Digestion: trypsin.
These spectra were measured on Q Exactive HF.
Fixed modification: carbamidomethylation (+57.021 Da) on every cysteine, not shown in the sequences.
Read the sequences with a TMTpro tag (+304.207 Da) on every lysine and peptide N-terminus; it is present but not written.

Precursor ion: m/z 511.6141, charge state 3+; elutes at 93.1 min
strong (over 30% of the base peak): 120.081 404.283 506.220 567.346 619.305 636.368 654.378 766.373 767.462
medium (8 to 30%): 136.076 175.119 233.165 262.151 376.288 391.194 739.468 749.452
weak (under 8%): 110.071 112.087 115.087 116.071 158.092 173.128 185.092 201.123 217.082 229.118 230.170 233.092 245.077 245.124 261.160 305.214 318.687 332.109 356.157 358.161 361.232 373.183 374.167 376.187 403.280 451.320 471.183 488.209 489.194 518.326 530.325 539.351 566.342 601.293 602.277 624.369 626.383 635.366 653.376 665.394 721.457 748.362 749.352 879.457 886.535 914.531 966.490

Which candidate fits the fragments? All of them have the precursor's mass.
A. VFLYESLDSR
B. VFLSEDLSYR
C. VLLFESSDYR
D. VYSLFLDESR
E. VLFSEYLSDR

(D)
Compare the matched b and y ions: 3 for A, 2 for B, 2 for C, 13 for D and 2 for E.

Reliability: near certain, 99%
Peak assignments: 112.087 R-NH3 immonium; 120.081 F immonium; 136.076 Y immonium; 158.092 y1-NH3; 173.128 internal-SL-CO; 175.119 y1; 201.123 internal-SL; 217.082 internal-ES; 229.118 internal-LD; 233.165 internal-LF-CO; 245.077 internal-DE; 245.124 y2-NH3; 261.160 internal-LF; 262.151 y2; 305.214 whole tag; 332.109 internal-DES; 358.161 internal-LDE; 373.183 y3-H2O; 374.167 y3-NH3; 376.187 internal-FLD; 376.288 a1; 391.194 y3; 404.283 b1; 488.209 y4-H2O; 489.194 y4-NH3; 506.220 y4; 539.351 a2; 567.346 b2; 601.293 y5-H2O; 602.277 y5-NH3; 619.305 y5; 626.383 a3; 636.368 b3-H2O; 654.378 b3; 739.468 a4; 748.362 y6-H2O; 749.352 y6-NH3; 749.452 b4-H2O; 766.373 y6; 767.462 b4; 879.457 y7; 886.535 a5; 914.531 b5; 966.490 y8